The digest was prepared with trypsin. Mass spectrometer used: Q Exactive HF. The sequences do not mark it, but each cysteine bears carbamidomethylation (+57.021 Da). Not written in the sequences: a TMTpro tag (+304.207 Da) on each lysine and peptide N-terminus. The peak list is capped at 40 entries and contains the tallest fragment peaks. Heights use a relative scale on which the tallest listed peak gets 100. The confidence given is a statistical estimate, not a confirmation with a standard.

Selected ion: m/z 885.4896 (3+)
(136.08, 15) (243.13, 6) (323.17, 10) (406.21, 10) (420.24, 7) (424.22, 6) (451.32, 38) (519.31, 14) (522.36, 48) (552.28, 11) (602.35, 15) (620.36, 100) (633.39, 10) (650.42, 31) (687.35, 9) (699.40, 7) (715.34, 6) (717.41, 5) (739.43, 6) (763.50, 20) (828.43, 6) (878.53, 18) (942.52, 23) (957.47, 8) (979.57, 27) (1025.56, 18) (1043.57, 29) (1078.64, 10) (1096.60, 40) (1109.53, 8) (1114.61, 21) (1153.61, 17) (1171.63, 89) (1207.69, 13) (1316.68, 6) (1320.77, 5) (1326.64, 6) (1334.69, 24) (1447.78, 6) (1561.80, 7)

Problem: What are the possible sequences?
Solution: DVTPPQTAGYIEVTDLQAK 0.99

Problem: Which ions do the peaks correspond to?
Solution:
  136.08 immonium Y
  243.13 int(IE)
  323.17 int(PPQ)
  420.24 b1
  424.22 int(TPPQ)
  451.32 y1
  519.31 b2
  522.36 y2
  552.28 int(PPQTAG)
  602.35 b3-H2O
  620.36 b3
  633.39 y3-NH3
  650.42 y3
  699.40 b4-H2O
  717.41 b4
  763.50 y4
  878.53 y5
  942.52 b6
  979.57 y6
  1025.56 b7-H2O
  1043.57 b7
  1078.64 y7
  1096.60 b8-H2O
  1114.61 b8
  1153.61 b9-H2O
  1171.63 b9
  1207.69 y8
  1316.68 b10-H2O
  1320.77 y9
  1334.69 b10
  1447.78 b11

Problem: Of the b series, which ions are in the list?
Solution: b1, b2, b3, b4, b6, b7, b8, b9, b10 and b11.

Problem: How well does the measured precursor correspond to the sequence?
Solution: The expected m/z is 885.4893, making the error +0.4 ppm.